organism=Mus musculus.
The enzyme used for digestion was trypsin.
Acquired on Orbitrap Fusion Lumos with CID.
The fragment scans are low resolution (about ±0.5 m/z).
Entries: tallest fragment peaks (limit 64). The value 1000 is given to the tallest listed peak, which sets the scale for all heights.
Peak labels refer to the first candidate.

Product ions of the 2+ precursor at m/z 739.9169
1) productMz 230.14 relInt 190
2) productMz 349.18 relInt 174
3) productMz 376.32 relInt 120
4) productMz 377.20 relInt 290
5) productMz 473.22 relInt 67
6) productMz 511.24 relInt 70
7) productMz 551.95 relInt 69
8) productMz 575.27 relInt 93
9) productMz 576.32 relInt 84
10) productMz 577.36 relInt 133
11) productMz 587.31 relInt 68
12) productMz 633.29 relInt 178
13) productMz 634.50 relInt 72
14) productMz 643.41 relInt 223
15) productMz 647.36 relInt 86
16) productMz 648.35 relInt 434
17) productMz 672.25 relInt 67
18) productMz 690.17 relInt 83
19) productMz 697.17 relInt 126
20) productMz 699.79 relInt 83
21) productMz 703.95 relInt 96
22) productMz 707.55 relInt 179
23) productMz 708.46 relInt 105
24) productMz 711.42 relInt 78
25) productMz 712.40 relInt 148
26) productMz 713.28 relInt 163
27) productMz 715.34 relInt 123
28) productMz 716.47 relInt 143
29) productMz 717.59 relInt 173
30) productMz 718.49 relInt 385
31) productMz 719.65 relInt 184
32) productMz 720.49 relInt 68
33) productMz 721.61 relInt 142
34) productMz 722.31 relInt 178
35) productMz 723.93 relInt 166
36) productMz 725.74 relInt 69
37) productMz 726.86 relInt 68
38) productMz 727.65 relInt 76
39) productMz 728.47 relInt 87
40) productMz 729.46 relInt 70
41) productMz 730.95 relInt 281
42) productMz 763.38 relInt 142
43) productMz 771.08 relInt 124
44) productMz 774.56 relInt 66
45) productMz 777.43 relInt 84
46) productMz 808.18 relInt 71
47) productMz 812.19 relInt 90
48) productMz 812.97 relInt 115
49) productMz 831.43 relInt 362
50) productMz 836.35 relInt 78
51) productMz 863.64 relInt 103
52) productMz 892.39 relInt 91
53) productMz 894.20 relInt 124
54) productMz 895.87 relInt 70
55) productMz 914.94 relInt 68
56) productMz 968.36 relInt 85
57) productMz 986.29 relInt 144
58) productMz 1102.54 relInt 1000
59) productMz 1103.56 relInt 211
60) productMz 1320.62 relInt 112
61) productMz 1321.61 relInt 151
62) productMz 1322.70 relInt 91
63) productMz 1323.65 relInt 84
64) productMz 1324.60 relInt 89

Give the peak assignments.
y8: 1102.54
y4: 648.35
b5: 831.43
b1: 377.20
p-H2O²⁺: 730.95
a1: 349.18
b4: 716.47
y5: 763.38
y3: 577.36
y1: 376.32
y6: 892.39
y8²⁺: 551.95
b3: 587.31
y2-NH3: 473.22

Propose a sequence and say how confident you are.
[+229.1629]-FPIEDASNK[+229.1629] (confident, 99%)

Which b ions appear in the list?
b1, b3, b4 and b5.

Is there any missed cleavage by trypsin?
There are none.

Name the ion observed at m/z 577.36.
m/z 577.36 = y3; the last 3 residues (SNK), charge 1+.